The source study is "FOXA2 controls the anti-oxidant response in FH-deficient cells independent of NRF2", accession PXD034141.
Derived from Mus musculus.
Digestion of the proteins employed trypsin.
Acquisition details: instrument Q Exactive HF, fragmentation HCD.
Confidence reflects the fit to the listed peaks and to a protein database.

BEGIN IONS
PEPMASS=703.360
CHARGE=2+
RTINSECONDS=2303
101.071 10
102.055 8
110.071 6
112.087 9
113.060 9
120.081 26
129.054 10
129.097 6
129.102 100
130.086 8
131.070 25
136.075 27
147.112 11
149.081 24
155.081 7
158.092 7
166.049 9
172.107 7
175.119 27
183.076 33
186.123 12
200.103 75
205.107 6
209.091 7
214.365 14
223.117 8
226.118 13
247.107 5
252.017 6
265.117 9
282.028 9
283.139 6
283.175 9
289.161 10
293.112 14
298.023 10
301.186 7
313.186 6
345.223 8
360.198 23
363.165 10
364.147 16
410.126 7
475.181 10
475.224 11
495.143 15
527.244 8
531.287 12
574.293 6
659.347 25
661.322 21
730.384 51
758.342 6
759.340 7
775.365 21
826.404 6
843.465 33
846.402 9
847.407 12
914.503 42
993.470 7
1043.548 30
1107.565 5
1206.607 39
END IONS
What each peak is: {"200.10": "b2", "730.38": "y5", "914.50": "y7", "1206.61": "y9", "183.08": "b2-NH3", "843.47": "y6", "1043.55": "y8", "136.08": "Imm-Y", "175.12": "y1", "659.35": "y4", "364.15": "int. YEA", "293.11": "int. YE", "531.29": "y3", "289.16": "y2", "101.07": "Imm-Q", "475.18": "b4-NH3", "363.17": "b3", "265.12": "int. YE-CO", "112.09": "Imm-R-NH3", "102.06": "Imm-E", "172.11": "a2", "158.09": "y1-NH3", "313.19": "int. LAQ"}
Peptide candidates:
#1 AQYEALAQK[+114.0429]NR (0.90)
PTMs: a diglycine remnant of ubiquitin on K9; Intensity explained: 49%; Backbone bonds with an ion: 9 of 10; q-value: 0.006; From protein: Keratin, type I cytoskeletal 18 (Krt18, P05784); Position in protein: 247-257; Species: Mus musculus; Neutral mass: 1404.705 Da; Order taken from the database: A1-Q2